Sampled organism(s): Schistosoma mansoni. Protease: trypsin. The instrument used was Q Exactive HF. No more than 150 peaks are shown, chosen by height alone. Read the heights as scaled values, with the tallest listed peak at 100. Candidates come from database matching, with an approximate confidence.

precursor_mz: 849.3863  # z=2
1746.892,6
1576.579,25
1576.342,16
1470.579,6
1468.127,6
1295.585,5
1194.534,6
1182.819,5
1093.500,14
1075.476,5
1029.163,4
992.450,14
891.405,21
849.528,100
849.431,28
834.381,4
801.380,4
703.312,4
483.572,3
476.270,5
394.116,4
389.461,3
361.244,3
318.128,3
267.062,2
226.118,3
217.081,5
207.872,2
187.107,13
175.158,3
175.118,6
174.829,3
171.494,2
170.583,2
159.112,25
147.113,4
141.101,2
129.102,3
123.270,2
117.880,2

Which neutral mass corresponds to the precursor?
It comes to 1696.758 Da, via (m/z − 1.00728) × 2.

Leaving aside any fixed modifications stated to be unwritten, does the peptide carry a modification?
Negative.

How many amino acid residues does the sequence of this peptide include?
Length: 16 residues.

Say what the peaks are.
129.102 is y_1-H2O, 147.113 is y_1, 159.112 is a_2, 187.107 is b_2, 217.081 is int(TD), 318.128 is int(TDT), 361.244 is y_3, 476.270 is y_4, 703.312 is y_6-NH3, 834.381 is y_7, 891.405 is y_8, 992.450 is y_9, 1093.500 is y_10, 1295.585 is y_12

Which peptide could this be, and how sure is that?
SVTDTTTTGNDEDLTK
Chance of being right: 0.99